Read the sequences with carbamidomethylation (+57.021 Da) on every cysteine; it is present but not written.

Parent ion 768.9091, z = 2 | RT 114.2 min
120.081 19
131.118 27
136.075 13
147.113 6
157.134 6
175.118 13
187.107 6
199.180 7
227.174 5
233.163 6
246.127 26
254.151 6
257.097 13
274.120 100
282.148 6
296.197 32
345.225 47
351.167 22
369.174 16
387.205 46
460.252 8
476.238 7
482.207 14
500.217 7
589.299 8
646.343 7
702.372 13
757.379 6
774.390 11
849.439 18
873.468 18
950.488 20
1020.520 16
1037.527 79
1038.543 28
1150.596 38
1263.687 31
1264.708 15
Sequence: LCLISTFLEDGIR
Probability correct: 0.99
Calculated monoisotopic mass: 1535.8018 Da
Bonds covered: 10 of 12
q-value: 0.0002
From protein: Surfeit locus protein 1 (Surf4, A0A8L2UMZ7)
Position in protein: 34-46
Organism: Rattus norvegicus
Measured neutral mass: 1535.804 Da
Order not shown by the fragments: L1-C2, G11-I12
Marked peaks:
120.081: Imm-F
175.118: y1
199.180: int(LI-CO)
227.174: int(LI)
246.127: a2
274.120: b2
345.225: y3
387.205: b3
460.252: y4
589.299: y5
702.372: y6
849.439: y7
950.488: y8
1037.527: y9
1150.596: y10
1263.687: y11

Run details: organism=Rattus norvegicus. Sample details: material: neonatal cardiomyocyte and sympathetic neuron co-culture cells; treatment: co-culture with sympathetic stellate neurons. The protease here was trypsin. The instrument used was Q Exactive.